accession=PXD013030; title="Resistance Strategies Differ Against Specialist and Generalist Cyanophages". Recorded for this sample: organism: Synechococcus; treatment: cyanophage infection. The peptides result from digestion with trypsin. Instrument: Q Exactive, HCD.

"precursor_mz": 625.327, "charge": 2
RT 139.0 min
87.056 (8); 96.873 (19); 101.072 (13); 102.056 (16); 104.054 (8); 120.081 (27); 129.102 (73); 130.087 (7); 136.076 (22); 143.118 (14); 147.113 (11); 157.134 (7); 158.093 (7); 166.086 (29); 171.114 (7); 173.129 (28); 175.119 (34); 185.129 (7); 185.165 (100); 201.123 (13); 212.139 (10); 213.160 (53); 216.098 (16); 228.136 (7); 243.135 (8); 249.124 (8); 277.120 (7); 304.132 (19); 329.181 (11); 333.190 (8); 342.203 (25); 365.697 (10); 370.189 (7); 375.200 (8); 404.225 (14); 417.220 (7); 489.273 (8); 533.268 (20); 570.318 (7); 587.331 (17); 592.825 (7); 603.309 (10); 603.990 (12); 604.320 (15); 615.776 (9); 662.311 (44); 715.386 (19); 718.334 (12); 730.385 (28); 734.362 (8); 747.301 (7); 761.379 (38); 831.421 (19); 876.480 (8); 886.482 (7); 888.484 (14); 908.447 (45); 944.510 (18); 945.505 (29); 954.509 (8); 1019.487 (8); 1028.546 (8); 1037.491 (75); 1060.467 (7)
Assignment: VIEFVEEAASR
Conf.: 0.99
Mods: none
Calculated mass: 1248.6350 Da
Matched intensity: 46%
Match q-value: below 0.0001
Order not fixed by the main ion series: V1-I2, A9-S10
Assigned peaks:
| m/z | ion |
|---|---|
| 102.056 | imm(E) |
| 120.081 | imm(F) |
| 158.093 | y1-NH3 |
| 175.119 | y1 |
| 185.165 | a2 |
| 213.160 | b2 |
| 243.135 | IE internal |
| 249.124 | EF-CO internal |
| 277.120 | EF internal |
| 333.190 | y3 |
| 342.203 | b3 |
| 404.225 | y4 |
| 489.273 | b4 |
| 533.268 | y5 |
| 662.311 | y6 |
| 761.379 | y7 |
| 908.447 | y8 |
| 1019.487 | y9-H2O |
| 1037.491 | y9 |